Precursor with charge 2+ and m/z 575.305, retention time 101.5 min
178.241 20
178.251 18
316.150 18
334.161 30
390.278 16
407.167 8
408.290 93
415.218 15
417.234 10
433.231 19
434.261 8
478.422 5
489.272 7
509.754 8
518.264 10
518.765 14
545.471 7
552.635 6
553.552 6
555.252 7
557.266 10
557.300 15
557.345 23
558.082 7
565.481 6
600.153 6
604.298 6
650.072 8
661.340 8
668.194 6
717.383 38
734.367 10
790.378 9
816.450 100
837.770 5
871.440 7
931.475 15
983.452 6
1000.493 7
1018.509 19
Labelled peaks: 334.161 [y3], 433.231 [y4], 661.340 [y6], 790.378 [y7], 489.272 [b4], 604.298 [b5], 717.383 [b6], 816.450 [b7], 931.475 [b8], 1018.509 [b9], 316.150 [y3-H2O], 415.218 [y4-H2O], 871.440 [y8-H2O], 1000.493 [b9-H2O]
Best match: FLVEDLVDSL
Estimated confidence: 0.99
Alternatives: none found
Mods: none
Chemical formula: C53H84N10O18
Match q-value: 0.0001
Observed mass: 1148.595 Da
Order not fixed by the main ion series: F1-V3

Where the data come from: Organism: Homo sapiens. Experimental condition: material: CD34-enriched hematopoietic progenitor cells from mobilized blood; clinical group: benign (no hematological malignancy); extract: HLA class I peptides (W6/32 immunoaffinity); method: nano-LC-MS/MS, Orbitrap Fusion Lumos, CID, positive. Sample preparation did not include digestion with a protease. How were the ions fragmented? By CID.